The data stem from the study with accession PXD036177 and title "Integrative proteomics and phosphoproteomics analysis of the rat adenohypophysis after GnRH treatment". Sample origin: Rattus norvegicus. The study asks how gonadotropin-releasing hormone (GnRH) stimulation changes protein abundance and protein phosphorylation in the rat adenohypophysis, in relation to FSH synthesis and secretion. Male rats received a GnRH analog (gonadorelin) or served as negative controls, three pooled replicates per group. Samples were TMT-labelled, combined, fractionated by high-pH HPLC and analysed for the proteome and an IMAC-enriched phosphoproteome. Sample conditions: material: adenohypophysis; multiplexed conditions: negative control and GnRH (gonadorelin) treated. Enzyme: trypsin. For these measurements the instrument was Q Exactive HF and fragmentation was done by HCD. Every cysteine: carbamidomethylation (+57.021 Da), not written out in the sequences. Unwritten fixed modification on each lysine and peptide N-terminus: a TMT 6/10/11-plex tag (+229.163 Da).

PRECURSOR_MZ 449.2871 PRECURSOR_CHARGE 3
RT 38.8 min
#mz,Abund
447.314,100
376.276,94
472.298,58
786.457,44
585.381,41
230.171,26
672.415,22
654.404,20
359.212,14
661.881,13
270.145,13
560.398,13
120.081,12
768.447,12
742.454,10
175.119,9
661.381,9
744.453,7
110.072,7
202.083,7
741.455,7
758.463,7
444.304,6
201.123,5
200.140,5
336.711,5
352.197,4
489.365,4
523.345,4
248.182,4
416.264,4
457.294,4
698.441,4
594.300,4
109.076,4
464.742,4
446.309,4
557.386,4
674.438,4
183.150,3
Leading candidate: EIISNLAK
Posterior probability: 0.99
Competing matches: none close
Theoretical neutral mass: 1344.8382 Da; Error: +0.9 ppm; Matched intensity: 78%; Source protein: Splicing factor 3B subunit 1 (Sf3b1, G3V7T6); Residues: 595-602; Organism: Rattus norvegicus
Peak annotations: [(447.314, "y2"), (376.276, "y1"), (472.298, "b2"), (786.457, "b5"), (585.381, "b3"), (230.171, "whole tag"), (672.415, "b4"), (654.404, "b4-H2O"), (359.212, "b1"), (560.398, "y3"), (768.447, "b5-H2O"), (744.453, "y5-NH3"), (202.083, "internal SN"), (758.463, "a5"), (444.304, "a2"), (201.123, "internal IS"), (557.386, "a3"), (674.438, "y4")]